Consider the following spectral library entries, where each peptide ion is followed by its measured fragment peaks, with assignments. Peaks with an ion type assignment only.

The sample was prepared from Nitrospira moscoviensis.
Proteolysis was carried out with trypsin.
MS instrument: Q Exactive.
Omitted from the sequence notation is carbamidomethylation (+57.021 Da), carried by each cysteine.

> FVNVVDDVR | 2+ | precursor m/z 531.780
87.056 <10%> = imm(N)
88.040 <9%> = imm(D)
112.087 <5%> = imm(R-NH3)
120.080 <100%> = imm(F)
158.092 <5%> = y1-NH3
175.119 <26%> = y1
186.123 <13%> = internal-VN-CO
214.118 <12%> = internal-VN
219.148 <71%> = a2
247.143 <19%> = b2
257.161 <3%> = y2-NH3
274.186 <59%> = y2
314.170 <4%> = internal-VVD
361.185 <11%> = b3
389.212 <8%> = y3
504.234 <5%> = y4
603.305 <21%> = y5
702.373 <13%> = y6
799.390 <6%> = y7-NH3
816.416 <32%> = y7
Certainty: secure

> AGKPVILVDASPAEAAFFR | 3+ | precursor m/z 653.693
157.096 <7%> = internal-SP-CO
158.091 <5%> = y1-NH3
159.075 <13%> = internal-AS
169.096 <27%> = b4-NH3 2+
169.133 <14%> = internal-PV-CO
175.118 <27%> = y1
185.091 <6%> = internal-SP
185.164 <19%> = internal-VI-CO
186.123 <13%> = internal-GK
187.070 <8%> = internal-DA
197.127 <24%> = internal-PV
199.179 <9%> = internal-IL-CO
201.086 <7%> = internal-AE
213.159 <14%> = internal-VI
215.101 <17%> = internal-VD
227.174 <10%> = internal-IL
257.159 <6%> = b3
272.122 <5%> = internal-AEA
286.138 <6%> = internal-VDA
295.142 <5%> = internal-FF
298.138 <22%> = internal-PAE
305.160 <9%> = y2-NH3
310.211 <26%> = internal-PVI
322.185 <6%> = y2
328.186 <8%> = internal-LVD
340.227 <9%> = b7 2+
369.176 <9%> = internal-PAEA
389.760 <5%> = b8 2+
423.297 <20%> = internal-PVIL
440.211 <6%> = internal-PAEAA
452.229 <5%> = y3-NH3
453.280 <10%> = b5
454.732 <20%> = y8 2+
469.255 <11%> = y3
522.364 <8%> = internal-PVILV
540.291 <25%> = y4
566.363 <45%> = b6
611.327 <52%> = y5
637.390 <7%> = internal-PVILVD
679.447 <45%> = b7
740.368 <49%> = y6
778.515 <10%> = b8
811.407 <40%> = y7
893.547 <16%> = b9
908.458 <100%> = y8
995.498 <15%> = y9
1066.528 <10%> = y10
1181.553 <11%> = y11
Certainty: secure

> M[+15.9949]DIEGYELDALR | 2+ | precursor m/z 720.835
136.075 <41%> = imm(Y)
157.107 <16%> = y1-H2O
157.133 <25%> = internal-AL-CO
175.118 <78%> = y1
185.128 <17%> = internal-AL
199.071 <25%> = b2-CH4SO
263.068 <59%> = b2
312.154 <33%> = b3-CH4SO
359.237 <67%> = y3
376.151 <72%> = b3
587.350 <28%> = y5
716.383 <37%> = y6
879.446 <22%> = y7
936.479 <100%> = y8
1065.513 <87%> = y9
Certainty: secure